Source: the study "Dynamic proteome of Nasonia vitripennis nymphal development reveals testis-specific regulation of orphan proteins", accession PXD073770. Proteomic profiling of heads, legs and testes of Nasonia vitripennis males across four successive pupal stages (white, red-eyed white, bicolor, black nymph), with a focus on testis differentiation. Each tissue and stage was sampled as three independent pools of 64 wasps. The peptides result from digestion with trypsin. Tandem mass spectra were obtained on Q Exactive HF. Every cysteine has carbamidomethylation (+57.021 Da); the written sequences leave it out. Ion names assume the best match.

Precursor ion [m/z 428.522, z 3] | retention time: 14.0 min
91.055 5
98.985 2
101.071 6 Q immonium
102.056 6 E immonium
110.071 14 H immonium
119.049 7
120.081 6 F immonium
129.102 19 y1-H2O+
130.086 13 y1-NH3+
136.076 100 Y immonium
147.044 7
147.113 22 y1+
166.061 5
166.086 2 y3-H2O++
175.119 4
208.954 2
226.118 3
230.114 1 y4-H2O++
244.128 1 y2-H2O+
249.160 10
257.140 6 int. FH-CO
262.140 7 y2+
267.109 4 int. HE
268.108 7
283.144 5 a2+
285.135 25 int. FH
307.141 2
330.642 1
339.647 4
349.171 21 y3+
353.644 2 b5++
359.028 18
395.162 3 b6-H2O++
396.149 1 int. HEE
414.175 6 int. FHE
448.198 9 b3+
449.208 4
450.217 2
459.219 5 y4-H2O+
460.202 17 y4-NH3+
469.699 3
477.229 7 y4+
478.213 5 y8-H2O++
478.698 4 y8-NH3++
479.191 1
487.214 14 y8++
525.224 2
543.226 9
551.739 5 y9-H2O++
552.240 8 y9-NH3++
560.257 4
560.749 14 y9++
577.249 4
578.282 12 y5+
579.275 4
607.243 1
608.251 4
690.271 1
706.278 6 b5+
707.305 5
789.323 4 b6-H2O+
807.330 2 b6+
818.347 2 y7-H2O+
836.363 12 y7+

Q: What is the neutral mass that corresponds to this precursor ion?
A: In daltons, 1282.544, from (m/z − 1.00728) × 3.

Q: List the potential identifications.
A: YFHEETQSDK 0.99

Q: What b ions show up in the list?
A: b3, b5 and b6.

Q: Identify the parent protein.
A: C-1-tetrahydrofolate synthase, cytoplasmic (A0A7M7QCK2), residues 480 to 489 (not unique: other genes encoding it, 1).